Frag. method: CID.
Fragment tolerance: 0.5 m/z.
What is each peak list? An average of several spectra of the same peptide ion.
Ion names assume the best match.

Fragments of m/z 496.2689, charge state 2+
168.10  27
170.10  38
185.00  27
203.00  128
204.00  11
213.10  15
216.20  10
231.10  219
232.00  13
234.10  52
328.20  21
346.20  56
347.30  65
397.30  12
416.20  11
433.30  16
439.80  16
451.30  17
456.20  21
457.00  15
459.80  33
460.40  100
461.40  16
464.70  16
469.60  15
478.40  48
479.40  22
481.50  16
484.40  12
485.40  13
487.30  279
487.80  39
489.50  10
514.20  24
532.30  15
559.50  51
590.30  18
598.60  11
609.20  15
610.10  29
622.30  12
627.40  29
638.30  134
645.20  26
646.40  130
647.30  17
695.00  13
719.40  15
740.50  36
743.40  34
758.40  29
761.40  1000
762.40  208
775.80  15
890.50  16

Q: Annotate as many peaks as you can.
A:
- y2 +SK, 234.10
- y3 +L, 347.30
- y4 +L, 460.40
- y5 +V, 559.50
- y6 +S, 646.40
- y7 +D, 761.40
- b2 +TE, 231.10
- b3 +D, 346.20
- b6 +SVL, 645.20
- b7 +L, 758.40
- y7-H2O, 743.40
- b3-H2O, 328.20
- b5-H2O, 514.20
- b6-H2O, 627.40
- b7-H2O, 740.50
- a2, 203.00
- precursor-H2O^2+, 487.30
- y4 isotope, 461.40
- y6 isotope, 647.30
- y7 isotope, 762.40

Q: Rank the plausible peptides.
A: TEDSVLLSK
Confidence: firm, 99%

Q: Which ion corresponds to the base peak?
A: m/z 761.40 is due to y7, that is, the last 7 residues (DSVLLSK), charge 1+.

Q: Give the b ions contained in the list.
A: b2, b3, b6 and b7.

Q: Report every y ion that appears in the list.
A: y2, y3, y4, y5, y6 and y7.